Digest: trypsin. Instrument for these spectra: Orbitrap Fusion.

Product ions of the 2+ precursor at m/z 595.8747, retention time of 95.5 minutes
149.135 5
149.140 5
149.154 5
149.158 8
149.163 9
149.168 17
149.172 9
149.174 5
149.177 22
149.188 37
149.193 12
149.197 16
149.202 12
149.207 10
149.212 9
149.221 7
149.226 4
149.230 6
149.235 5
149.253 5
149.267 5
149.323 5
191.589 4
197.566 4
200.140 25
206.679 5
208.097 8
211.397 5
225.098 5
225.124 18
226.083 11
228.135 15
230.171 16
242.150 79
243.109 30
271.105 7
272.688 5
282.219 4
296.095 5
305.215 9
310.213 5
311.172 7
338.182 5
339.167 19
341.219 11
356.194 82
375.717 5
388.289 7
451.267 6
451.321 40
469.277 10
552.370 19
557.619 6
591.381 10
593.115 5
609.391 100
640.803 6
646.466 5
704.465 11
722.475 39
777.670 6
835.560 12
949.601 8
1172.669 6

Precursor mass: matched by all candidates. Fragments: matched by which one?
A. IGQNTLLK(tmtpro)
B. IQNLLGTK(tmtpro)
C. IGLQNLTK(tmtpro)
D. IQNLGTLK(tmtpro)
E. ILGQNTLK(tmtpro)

IQNLLGTK(tmtpro), candidate B. Tally of matched b and y ions: 1 for A, 9 for B, 2 for C, 7 for D and 1 for E.

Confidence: firm
What each peak is:
200.140 → internal NL-28
225.124 → b2-17
228.135 → internal NL
242.150 → b2
243.109 → internal QN
305.215 → cleaved tag
338.182 → b3-18
339.167 → b3-17
341.219 → internal NLL
356.194 → b3
451.267 → b4-18
451.321 → y1
469.277 → b4
552.370 → y2
591.381 → y3-18
609.391 → y3
704.465 → y4-18
722.475 → y4
835.560 → y5
949.601 → y6